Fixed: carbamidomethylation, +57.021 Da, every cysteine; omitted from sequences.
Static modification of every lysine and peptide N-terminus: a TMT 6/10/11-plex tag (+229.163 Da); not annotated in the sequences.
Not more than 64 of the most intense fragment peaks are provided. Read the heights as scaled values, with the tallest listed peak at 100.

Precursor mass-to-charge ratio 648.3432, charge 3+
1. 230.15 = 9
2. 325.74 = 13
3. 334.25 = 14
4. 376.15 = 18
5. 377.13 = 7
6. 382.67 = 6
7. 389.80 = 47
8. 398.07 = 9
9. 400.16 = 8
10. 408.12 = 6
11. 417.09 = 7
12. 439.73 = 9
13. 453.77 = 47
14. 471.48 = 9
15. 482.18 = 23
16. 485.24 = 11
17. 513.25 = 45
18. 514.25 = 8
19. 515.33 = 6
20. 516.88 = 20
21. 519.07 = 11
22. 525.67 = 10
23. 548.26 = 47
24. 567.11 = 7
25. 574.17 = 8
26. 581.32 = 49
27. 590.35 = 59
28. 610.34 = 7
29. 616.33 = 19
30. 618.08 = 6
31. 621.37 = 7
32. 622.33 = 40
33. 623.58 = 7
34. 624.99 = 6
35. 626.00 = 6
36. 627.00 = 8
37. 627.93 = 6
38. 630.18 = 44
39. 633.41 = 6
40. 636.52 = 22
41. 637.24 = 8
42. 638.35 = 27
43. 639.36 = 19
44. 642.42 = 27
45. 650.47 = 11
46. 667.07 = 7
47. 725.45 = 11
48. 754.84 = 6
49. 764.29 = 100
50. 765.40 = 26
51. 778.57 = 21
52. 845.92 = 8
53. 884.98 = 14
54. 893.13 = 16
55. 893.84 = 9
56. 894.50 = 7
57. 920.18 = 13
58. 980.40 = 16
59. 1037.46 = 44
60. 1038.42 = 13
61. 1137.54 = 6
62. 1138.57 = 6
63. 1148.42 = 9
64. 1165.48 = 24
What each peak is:
417.09	y(3) +LER
334.25	y(5) 2+ +SY
764.29	y(6) +P
382.67	y(6) 2+
980.40	y(8) +SE
1037.46	y(9) +G
519.07	y(9) 2+
1165.48	y(10) +Q
513.25	b(3) +LGL
650.47	b(4) +H
325.74	b(4) 2+
389.80	b(5) 2+ +Q
453.77	b(6) 2+ +Q
525.67	b(8) 2+ +GS
590.35	b(9) 2+ +E
884.98	b(14) 2+
1148.42	y(10)-NH3
574.17	y(10)-H2O 2+
638.35	y(11)-H2O 2+
516.88	b(8)-H2O 2+
581.32	b(9)-H2O 2+
754.84	b(12)-H2O 2+
485.24	a(3)
622.33	a(4)
642.42	prec-H2O 3+
514.25	b(3) iso1
765.40	y(6) iso1
1038.42	y(9) iso1
Candidate: LGLHQQGSEPSYLER 99%
PTMs: only the fixed ones
Formula: C82[13C]4H136N23[15N]O27
Theoretical neutral mass: 1942.0111 Da
Error: -1.7 ppm
Intensity explained: 62%
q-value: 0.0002
Measured neutral mass: 1942.008 Da
Residues whose order the peaks leave open: L1-L3, S11-Y12, L13-E14

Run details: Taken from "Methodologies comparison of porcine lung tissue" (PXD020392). Organism: Sus scrofa domesticus. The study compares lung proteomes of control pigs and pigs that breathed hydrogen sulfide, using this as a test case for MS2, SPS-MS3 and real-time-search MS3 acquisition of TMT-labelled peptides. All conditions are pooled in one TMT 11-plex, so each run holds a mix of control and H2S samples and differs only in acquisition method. Experimental condition: material: lung tissue; tmt mix: control and hydrogen sulfide inhalation lung samples; fraction: fraction 4. enzyme=trypsin. Spectra were recorded on Orbitrap Fusion Lumos using CID fragmentation. The fragment scans are low resolution (about ±0.5 m/z).